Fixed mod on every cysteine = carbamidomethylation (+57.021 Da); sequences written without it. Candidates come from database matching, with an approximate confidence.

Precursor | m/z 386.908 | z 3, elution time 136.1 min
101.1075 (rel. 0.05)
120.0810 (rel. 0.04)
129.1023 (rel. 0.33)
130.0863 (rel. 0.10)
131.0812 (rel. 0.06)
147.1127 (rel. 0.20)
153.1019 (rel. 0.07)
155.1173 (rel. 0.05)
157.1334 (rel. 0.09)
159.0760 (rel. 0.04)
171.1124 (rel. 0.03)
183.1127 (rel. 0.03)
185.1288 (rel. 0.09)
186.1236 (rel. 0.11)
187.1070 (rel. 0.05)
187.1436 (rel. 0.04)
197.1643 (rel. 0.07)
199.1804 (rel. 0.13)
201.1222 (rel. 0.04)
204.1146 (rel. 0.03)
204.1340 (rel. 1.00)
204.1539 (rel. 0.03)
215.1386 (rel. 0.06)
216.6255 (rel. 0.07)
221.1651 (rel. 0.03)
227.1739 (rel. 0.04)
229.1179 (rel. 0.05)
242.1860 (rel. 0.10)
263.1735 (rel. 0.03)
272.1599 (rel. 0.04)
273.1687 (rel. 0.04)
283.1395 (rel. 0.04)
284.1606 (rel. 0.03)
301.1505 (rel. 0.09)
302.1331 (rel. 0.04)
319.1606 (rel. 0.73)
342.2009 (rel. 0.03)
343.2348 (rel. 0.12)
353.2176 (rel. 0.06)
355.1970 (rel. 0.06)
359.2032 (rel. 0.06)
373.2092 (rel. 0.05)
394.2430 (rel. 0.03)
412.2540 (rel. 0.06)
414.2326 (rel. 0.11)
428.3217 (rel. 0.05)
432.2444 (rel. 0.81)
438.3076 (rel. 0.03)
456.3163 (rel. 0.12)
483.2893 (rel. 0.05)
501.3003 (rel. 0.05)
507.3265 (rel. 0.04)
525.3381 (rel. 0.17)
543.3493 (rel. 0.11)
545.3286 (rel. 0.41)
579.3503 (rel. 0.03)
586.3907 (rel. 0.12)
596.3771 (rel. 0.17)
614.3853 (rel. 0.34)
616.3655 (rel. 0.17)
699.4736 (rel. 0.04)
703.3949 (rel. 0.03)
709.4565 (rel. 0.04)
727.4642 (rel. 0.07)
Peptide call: KLTLSALIDGK
Chance of being right: 50%
Lower-ranked matches: KLTLSALLDGK (prob. 50%)
Mass alone cannot separate the I and L versions.
Measured neutral mass: 1157.702 Da
Annotated peaks for the leading candidate: 147.11 y1, 204.13 y2, 319.16 y3, 432.24 y4, 216.63 y4++, 545.33 y5, 273.17 y5++, 616.37 y6, 703.39 y7, 242.19 b2, 343.23 b3, 456.32 b4, 543.35 b5, 614.39 b6, 727.46 b7, 129.10 y1-H2O, 130.09 y1-NH3, 186.12 y2-H2O, 187.11 y2-NH3, 301.15 y3-H2O, 302.13 y3-NH3, 414.23 y4-H2O, 438.31 b4-H2O, 525.34 b5-H2O, 263.17 b5-H2O++, 596.38 b6-H2O, 709.46 b7-H2O, 101.11 a1, 428.32 a4, 586.39 a6, 699.47 a7, 131.08 SA-CO internal, 157.13 AL-CO internal, 159.08 SA internal, 183.11 LS-H2O internal, 185.13 AL internal, 187.14 LT-CO internal, 199.18 LI-CO internal, 201.12 LS internal, 215.14 LT internal, 227.17 LI internal, 229.12 ID internal, 272.16 LSA internal, 342.20 LID internal, 373.21 TLSA internal

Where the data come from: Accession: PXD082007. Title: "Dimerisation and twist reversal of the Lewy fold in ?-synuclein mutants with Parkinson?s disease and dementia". The origin of the sample is Homo sapiens. Cleavage enzyme: trypsin. These are HCD spectra.